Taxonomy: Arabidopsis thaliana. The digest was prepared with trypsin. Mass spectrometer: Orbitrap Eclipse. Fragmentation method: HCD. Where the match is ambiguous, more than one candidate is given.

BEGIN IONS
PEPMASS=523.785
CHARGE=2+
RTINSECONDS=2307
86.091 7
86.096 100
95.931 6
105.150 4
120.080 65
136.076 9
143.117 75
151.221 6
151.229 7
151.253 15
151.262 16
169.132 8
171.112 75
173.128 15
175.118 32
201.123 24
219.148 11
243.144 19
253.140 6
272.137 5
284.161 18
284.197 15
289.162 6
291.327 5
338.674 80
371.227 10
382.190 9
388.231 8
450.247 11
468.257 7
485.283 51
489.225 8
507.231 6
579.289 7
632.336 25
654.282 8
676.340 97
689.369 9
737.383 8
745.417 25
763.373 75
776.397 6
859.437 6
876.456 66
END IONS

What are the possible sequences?
AVLSPEQFR
Probability correct: 0.99

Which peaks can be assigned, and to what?
86.096 L/I immonium
120.080 F immonium
143.117 a2
171.112 b2
173.128 int(LS-CO)
175.118 y1
201.123 int(LS)
284.197 b3
338.674 y5 2+
371.227 b4
382.190 y6 2+
450.247 y3
579.289 y4
676.340 y5
763.373 y6
859.437 y7-NH3
876.456 y7

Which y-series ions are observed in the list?
y1, y3, y4, y5, y6 and y7.

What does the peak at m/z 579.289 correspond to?
m/z 579.289 is labelled y4, which refers to the last 4 residues (EQFR), charge 1+.

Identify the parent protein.
Peptide methionine sulfoxide reductase B4 (MSRB4, Q9M0Z5), residues 17 to 25 (not unique: other genes encoding it, 6).

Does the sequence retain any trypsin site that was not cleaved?
No missed sites.